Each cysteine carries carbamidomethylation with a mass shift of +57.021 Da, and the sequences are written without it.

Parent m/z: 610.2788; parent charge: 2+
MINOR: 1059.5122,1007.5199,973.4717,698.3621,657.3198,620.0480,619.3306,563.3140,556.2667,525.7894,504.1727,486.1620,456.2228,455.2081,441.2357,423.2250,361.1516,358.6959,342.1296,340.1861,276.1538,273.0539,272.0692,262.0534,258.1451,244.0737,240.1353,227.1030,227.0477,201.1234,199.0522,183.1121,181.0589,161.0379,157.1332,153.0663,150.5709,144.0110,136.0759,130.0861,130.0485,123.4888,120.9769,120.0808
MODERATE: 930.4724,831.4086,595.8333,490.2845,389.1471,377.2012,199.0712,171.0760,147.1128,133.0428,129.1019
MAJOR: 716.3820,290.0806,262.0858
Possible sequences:
- CEVDPELTEK [99%]
PTMs: only the fixed ones
Elemental formula: C50H82N12O21S
Precursor mass error: -0.6 ppm
Share of listed intensity explained: 72%
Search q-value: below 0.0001
Source protein: Glia maturation factor gamma (GMFG, O60234)
Position in protein: 8-17
Precursor neutral mass: 1218.543 Da
Cleavage: one end was not made by the enzyme
Identified fragments: y(6)+ = 716.3820, b(2)+ = 290.0806, a(2)+ = 262.0858, y(8)+ = 930.4724, a(1)+ = 133.0428, y(7)+ = 831.4086, y(1)-H2O+ = 129.1019, y(3)+ = 377.2012, y(1)+ = 147.1128, b(3)+ = 389.1471, y(4)+ = 490.2845, y(9)+ = 1059.5122, b(4)+ = 504.1727, int(PE) = 227.1030, y(1)-NH3+ = 130.0861, int(PEL) = 340.1861, b(2)-H2O+ = 272.0692, b(4)-H2O+ = 486.1620, y(6)-H2O+ = 698.3621, int(DPE) = 342.1296, a(3)+ = 361.1516, y(2)+ = 276.1538, y(2)-H2O+ = 258.1451, int(PELT) = 441.2357, int(DPEL) = 455.2081, y(5)+ = 619.3306, y(6)++ = 358.6959

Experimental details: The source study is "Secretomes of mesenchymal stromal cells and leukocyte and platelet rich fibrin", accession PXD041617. Sample species: Homo sapiens. The study compares the secreted proteome of human bone marrow mesenchymal stromal cells with that of leukocyte- and platelet-rich fibrin, an established growth-factor therapy, in the context of wound healing and regeneration. Conditioned media from three donors per group were analysed by label-free quantitative proteomics, with an additional pooled sample per group. Sample conditions: material: L-PRF conditioned medium; extract: conditioned medium, 3 kDa ultrafiltration. Protein cleavage by trypsin. Acquisition details: instrument LTQ Orbitrap Elite, fragmentation HCD.